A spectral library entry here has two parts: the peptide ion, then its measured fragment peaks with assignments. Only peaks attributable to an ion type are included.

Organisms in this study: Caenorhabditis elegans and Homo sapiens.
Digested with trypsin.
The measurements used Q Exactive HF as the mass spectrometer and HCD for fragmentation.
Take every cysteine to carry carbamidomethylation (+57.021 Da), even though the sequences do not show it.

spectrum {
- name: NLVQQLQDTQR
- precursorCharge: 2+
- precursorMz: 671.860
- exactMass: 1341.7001
m/z & Abund & annotation \\
101.071 & 13 & imm. Q \\
175.119 & 29 & y1 \\
200.140 & 100 & a2 \\
228.134 & 88 & b2 \\
327.203 & 38 & b3 \\
404.226 & 27 & y3 \\
499.756 & 12 & y8-H2O^2+ \\
519.254 & 13 & y4 \\
647.311 & 24 & y5 \\
760.396 & 28 & y6 \\
888.455 & 34 & y7 \\
999.486 & 22 & y8-NH3 \\
1016.513 & 53 & y8 \\
1115.584 & 30 & y9 \\
}
Probability correct: 99%

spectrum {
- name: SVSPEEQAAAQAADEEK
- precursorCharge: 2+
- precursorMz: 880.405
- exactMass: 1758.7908
m/z & Abund & annotation \\
129.101 & 27 & y1-H2O \\
147.112 & 36 & y1 \\
159.112 & 66 & a2 \\
185.092 & 43 & int SP \\
187.108 & 100 & b2 \\
227.103 & 99 & int PE \\
314.133 & 59 & int SPE \\
356.142 & 44 & int PEE \\
484.202 & 54 & int PEEQ \\
591.268 & 37 & y5 \\
662.299 & 41 & y6 \\
743.832 & 75 & y14^2+ \\
861.394 & 57 & y8 \\
932.430 & 62 & y9 \\
1003.464 & 97 & y10 \\
1131.522 & 47 & y11 \\
1260.573 & 44 & y12 \\
}
Probability correct: 99%

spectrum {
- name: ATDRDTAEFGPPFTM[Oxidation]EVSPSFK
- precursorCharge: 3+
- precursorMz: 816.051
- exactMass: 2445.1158
m/z & Abund & annotation \\
173.092 & 12 & b2 \\
185.093 & 10 & int SP \\
294.181 & 14 & y2 \\
478.267 & 37 & y4 \\
565.299 & 29 & y5 \\
643.306 & 8 & y11^2+ \\
659.841 & 21 & y12-CH4SO^2+ \\
664.372 & 11 & y6 \\
682.834 & 8 & y12-H2O^2+ \\
691.837 & 35 & y12^2+ \\
703.327 & 9 & b13^2+ \\
731.330 & 14 & b7 \\
793.413 & 13 & y7 \\
832.381 & 11 & a8 \\
860.375 & 61 & b8 \\
876.453 & 9 & y8-CH4SO \\
940.446 & 13 & y8 \\
977.490 & 11 & y9-CH4SO \\
979.451 & 13 & a9 \\
1007.449 & 25 & b9 \\
1036.469 & 19 & a10 \\
1041.491 & 14 & y9 \\
1046.456 & 14 & b10-H2O \\
1064.465 & 100 & b10 \\
1221.614 & 27 & y11-CH4SO \\
1285.614 & 27 & y11 \\
}
Probability correct: 99%